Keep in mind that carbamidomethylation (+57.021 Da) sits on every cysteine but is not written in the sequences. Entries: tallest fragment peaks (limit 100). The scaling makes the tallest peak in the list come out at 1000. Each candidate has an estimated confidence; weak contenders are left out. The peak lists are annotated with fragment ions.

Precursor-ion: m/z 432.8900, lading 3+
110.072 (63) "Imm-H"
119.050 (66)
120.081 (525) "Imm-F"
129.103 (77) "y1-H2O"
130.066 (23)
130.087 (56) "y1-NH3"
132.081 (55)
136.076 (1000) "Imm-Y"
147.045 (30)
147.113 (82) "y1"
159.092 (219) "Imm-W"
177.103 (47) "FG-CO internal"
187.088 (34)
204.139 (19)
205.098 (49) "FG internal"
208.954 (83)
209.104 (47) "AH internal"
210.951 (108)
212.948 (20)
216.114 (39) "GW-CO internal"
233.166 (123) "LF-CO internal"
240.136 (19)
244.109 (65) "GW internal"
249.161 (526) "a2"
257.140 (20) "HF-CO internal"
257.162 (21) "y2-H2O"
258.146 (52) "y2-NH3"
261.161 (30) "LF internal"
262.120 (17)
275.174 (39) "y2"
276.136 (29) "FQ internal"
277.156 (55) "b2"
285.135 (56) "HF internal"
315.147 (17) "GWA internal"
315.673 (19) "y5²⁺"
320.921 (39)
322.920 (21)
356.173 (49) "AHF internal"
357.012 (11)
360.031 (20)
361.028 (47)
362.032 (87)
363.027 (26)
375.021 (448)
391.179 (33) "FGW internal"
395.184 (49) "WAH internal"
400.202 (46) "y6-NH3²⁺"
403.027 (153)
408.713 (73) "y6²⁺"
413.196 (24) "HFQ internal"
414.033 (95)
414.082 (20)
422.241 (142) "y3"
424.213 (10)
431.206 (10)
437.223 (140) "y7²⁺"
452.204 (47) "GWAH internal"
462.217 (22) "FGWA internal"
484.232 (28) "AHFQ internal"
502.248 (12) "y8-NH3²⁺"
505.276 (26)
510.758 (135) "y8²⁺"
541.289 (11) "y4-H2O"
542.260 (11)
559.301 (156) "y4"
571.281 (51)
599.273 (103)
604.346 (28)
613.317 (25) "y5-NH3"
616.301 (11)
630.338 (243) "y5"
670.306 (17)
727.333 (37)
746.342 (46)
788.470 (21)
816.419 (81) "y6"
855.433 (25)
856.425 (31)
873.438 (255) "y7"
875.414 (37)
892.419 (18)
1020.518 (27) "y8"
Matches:
1) YLFGWAHFQK | 99%
Mods: none | Share of listed intensity explained: 72% | Taxon: Homo sapiens | Precursor neutral mass: 1295.648 Da

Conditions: Derived from Homo sapiens. Peptides were fragmented with HCD.